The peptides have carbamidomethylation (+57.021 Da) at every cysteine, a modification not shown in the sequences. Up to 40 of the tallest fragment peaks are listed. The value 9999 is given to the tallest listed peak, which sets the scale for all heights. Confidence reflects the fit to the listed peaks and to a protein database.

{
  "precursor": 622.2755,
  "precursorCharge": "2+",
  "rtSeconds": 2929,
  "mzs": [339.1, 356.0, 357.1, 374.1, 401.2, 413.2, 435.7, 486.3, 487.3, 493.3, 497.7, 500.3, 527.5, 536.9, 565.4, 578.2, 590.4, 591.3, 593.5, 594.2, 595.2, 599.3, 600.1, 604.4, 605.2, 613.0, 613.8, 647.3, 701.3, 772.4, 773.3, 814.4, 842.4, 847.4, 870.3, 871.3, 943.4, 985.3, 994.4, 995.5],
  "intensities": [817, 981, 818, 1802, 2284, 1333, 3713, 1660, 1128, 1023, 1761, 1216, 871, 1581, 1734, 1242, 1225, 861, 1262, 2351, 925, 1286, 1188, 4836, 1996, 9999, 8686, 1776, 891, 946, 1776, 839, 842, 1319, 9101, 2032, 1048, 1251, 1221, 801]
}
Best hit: NGSDPSSWTHR - 99%
Modifications: none; Molecular formula: C51H74N18O19; Explained intensity: 46%; Backbone bonds with an ion: 7 of 10; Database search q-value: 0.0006; Precursor neutral mass: 1242.536 Da; Order not fixed by the main ion series: T9-R11
Identified fragments: {"y(3)": 413.2, "y(4)": 599.3, "y(6)": 773.3, "y(7)": 870.3, "y(7)^2": 435.7, "y(8)": 985.3, "y(8)^2": 493.3, "y(9)^2": 536.9, "y(10)^2": 565.4, "b(4)": 374.1, "b(4)-H2O": 356.0, "prec-H2O^2": 613.0, "y(7) iso1": 871.3}

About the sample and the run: Conditions of this sample: run type: standard; material: synthetic tryptic peptide pool. Spectra were recorded on Orbitrap Fusion ETD using CID fragmentation. Expect fragment mass errors of up to 0.5 m/z. The sample consists of synthetic peptides.